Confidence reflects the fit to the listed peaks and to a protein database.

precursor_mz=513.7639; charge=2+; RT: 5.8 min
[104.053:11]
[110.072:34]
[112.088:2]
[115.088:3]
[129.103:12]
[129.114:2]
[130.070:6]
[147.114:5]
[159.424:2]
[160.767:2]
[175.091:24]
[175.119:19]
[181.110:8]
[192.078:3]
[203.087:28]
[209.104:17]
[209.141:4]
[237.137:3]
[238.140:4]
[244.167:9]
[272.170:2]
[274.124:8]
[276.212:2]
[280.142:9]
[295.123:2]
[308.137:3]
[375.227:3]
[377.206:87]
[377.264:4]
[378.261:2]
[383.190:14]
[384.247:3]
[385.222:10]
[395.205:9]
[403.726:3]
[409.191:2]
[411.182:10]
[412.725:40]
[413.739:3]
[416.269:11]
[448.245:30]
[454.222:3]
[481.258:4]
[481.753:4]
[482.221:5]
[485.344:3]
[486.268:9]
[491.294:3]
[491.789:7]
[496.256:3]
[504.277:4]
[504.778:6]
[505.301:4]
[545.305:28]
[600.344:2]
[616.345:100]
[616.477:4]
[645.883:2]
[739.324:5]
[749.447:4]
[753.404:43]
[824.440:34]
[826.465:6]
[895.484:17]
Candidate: MAAHAEQIR
Est. probability: 99%
Elemental formula: C42H71N15O13S | Mass error: +5.4 ppm | Intensity explained: 78% | Bond coverage: 8 of 8 | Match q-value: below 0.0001 | Source protein: Sporulation stage V, protein R (DEACI_1902, A0A8S0W329) | Position in protein: 128-136 | Species: Acididesulfobacillus acetoxydans | Residues the ladder does not order: none
Fragment matches: y(5) 616.345; y(6)++ 377.206; y(6) 753.404; y(7)++ 412.725; y(7) 824.440; immonium H 110.072; y(8)++ 448.245; b(2) 203.087; y(4) 545.305; a(2) 175.091; y(1) 175.119; y(8) 895.484; int. AH 209.104; a(4) 383.190; immonium M 104.053; y(3) 416.269; b(4) 411.182; int. AAH 280.142; b(3) 274.124; int. AH-CO 181.110; b(7) 739.324; b(5) 482.221; y(7)-H2O++ 403.726; immonium R 129.114; immonium R-NH3 112.088

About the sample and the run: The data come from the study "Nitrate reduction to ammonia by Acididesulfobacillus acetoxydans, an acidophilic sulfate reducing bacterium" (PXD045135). Sample from Acididesulfobacillus acetoxydans. Conditions of this sample: strain: DSM 29876; material: cells; medium: anoxic basal medium with glycerol and yeast extract; time: mid-exponential phase; treatment: sulfate as electron acceptor (20 mM sulfate). Digestion: trypsin. Which instrument and fragmentation? Orbitrap Exploris 480 and HCD.